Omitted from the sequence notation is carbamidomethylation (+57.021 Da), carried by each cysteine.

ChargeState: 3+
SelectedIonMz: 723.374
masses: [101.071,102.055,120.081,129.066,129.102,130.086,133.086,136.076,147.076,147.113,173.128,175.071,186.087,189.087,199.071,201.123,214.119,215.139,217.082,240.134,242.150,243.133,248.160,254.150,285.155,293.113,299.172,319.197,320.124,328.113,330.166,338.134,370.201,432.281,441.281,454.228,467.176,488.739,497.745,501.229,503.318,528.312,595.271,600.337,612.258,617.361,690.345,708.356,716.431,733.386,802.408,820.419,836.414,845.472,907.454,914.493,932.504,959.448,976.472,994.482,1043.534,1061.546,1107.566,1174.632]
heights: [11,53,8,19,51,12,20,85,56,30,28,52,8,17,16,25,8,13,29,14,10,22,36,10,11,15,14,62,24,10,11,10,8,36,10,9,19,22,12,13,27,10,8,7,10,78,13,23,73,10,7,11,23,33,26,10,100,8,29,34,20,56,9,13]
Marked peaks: 101.07 is imm Q; 102.06 is imm E; 129.10 is y1-H2O+; 130.09 is y1-NH3+; 136.08 is imm Y; 147.08 is a2+; 147.11 is y1+; 173.13 is internal SL-CO; 175.07 is b2+; 186.09 is internal NA; 189.09 is internal ES-CO; 199.07 is internal ES-H2O; 201.12 is internal SL; 214.12 is internal VN; 215.14 is internal LE-CO; 217.08 is internal ES; 242.15 is internal LQ; 243.13 is internal LE; 248.16 is y2+; 285.16 is internal VNA; 293.11 is internal YE; 299.17 is internal NAL; 319.20 is y3+; 320.12 is b3-H2O+; 330.17 is internal SLE; 338.13 is b3+; 432.28 is y4+; 441.28 is internal KLQA; 454.23 is b8++; 467.18 is b4+; 488.74 is b9-H2O++; 497.75 is b9++; 503.32 is y5+; 595.27 is b5+; 600.34 is y6-NH3+; 617.36 is y6+; 690.35 is b6-H2O+; 708.36 is b6+; 716.43 is y7+; 836.41 is b7+; 845.47 is y8+; 907.45 is b8+; 914.49 is y9-H2O+; 932.50 is y9+; 976.47 is b9-H2O+; 994.48 is b9+; 1043.53 is y10-H2O+; 1061.55 is y10+; 1107.57 is b10+; 1174.63 is y11+
Putative peptide: SSYEKLQASLESEVNALATK - very high
Formula: C93H154N24O35 | Theoretical neutral mass: 2167.1008 Da | Cleavages seen: 18 of 19 | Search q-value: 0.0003 | From protein: Ankycorbin (Rai14, Q9EP71) | Residues: 786-805 | Taxon: Mus musculus | Precursor neutral mass: 2167.100 Da | Residues the ladder does not order: none

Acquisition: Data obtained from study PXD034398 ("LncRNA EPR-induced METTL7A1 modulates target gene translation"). The sample originates from Mus musculus. Proteins were digested with trypsin. Note that the instrument was Q Exactive.